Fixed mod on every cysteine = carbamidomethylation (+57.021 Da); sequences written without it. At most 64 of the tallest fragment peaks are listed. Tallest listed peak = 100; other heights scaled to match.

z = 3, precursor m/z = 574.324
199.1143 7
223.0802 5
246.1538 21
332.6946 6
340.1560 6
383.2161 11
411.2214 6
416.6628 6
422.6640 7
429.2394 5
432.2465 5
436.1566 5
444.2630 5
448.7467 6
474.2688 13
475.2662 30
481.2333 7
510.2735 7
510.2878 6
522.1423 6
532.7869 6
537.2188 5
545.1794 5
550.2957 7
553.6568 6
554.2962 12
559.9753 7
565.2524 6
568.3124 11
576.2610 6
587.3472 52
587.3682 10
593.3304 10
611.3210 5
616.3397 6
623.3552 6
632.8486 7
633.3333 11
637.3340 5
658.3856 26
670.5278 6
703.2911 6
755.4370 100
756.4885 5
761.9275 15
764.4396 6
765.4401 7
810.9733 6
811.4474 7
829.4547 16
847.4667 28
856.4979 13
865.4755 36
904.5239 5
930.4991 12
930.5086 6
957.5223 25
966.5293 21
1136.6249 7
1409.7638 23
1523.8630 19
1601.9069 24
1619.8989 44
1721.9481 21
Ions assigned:
246.1538 y2
474.2688 y4
587.3472 y5
658.3856 y6
755.4370 y7
856.4979 y8
957.5223 y9
1409.7638 y13
761.9275 y14^2
1619.8989 y15
865.4755 b8
966.5293 b9
1601.9069 y15-H2O
633.3333 b6-H2O
847.4667 b8-H2O
568.3124 precursor-H2O^3
510.2878 int PALID
550.2957 int PLTTH
Match: TPLTTHLTTPALIDAR - 99%
Modifications: none | Theoretical neutral mass: 1719.9519 Da | Intensity explained: 56% | Protein's organism: Caulobacter vibrioides | Order taken from the database: T4-L7, I13-D14, A15-R16

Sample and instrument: Sampled organism(s): Caulobacter vibrioides NA1000. Digest: trypsin. The data come from timsTOF Pro.